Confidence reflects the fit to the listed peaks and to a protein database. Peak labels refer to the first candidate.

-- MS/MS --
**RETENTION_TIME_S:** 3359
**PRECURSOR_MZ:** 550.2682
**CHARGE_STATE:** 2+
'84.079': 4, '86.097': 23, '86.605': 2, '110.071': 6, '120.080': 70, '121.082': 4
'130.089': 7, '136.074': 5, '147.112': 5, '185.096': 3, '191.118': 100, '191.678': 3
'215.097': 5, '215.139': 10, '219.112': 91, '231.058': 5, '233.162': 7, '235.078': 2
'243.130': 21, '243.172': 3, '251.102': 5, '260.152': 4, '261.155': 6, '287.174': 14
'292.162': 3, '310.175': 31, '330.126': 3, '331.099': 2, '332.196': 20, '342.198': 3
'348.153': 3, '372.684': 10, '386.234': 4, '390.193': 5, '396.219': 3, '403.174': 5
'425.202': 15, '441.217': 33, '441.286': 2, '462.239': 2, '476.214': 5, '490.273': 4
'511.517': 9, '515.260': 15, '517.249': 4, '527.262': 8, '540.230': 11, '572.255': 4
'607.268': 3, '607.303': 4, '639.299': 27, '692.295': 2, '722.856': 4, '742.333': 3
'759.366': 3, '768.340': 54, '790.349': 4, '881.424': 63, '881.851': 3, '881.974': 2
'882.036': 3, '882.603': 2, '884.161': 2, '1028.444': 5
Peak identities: {"immonium L/I": 86.097, "immonium F": 120.080, "immonium F iso1": 121.082, "y1-NH3+": 130.089, "immonium Y": 136.074, "y1+": 147.112, "a2+": 191.118, "b2+": 219.112, "y2+": 310.175, "b3+": 332.196, "y3+": 425.202, "y7++": 441.217, "y4+": 540.230, "y5+": 639.299, "y6+": 768.340, "y7+": 881.424}
Best candidate: AFLEVDDYK, firm, 99%
PTMs: none
Precursor mass error: -1.4 ppm
Matched intensity: 71%
Backbone bonds with an ion: 7 of 8
Organism: Haloferax mediterranei
Observed mass: 1098.522 Da

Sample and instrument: Derived from Haloferax mediterranei ATCC 33500. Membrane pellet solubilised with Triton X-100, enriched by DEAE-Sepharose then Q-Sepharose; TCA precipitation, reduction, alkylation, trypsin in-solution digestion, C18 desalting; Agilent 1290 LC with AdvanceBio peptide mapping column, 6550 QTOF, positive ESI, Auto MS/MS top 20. Experimental condition: strain: R-4 (ATCC 33500); material: membrane fraction (detergent micelles); genotype: wild type; treatment: anaerobic with 50 mM nitrate (denitrifying); time: 6 days anaerobic incubation; medium: 20% salt water with 0.5% yeast extract; extract: Triton X-100 solubilised membrane proteins; method: reversed-phase peptide LC, positive ESI QTOF, Auto MS/MS. The sample was digested using trypsin. Precursors were fragmented using CID.